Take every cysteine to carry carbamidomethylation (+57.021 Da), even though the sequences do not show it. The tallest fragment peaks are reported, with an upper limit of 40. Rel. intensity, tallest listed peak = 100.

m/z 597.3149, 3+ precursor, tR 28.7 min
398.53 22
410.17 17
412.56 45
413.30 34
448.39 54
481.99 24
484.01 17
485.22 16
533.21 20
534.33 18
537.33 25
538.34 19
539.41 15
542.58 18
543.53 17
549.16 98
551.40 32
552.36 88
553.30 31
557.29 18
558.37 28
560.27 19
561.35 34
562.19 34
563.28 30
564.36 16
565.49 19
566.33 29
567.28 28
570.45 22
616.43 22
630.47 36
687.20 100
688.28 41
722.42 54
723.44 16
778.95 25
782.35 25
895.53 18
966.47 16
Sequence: RQAESDHAINHLAISK (prob. 99%)
Modifications: none | Molecular formula: C75H124N26O25 | Cleavages seen: 7 of 15 | Protein: 40S ribosomal protein S21 (TCDM_00667, V5BWF3) | Position in protein: 65-80 | Measured neutral mass: 1788.923 Da
Peak annotations:
* 412.56 = b7(2+)
* 448.39 = y8(2+) or b8(2+)
* 484.01 = y9(2+)
* 552.36 = y10(2+)
* 562.19 = b10(2+)
* 630.47 = b11(2+)
* 687.20 = b6 or b12(2+)
* 722.42 = b13(2+)
* 778.95 = b14(2+)
* 782.35 = y7
* 895.53 = y8 or b8
* 966.47 = y9

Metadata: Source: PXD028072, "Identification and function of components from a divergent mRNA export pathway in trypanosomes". The analysed material came from Trypanosoma cruzi Dm28c. For digestion, trypsin was used. Instrument used: LTQ Orbitrap XL ETD. Fragments were measured at unit resolution, so match them within 0.5 m/z.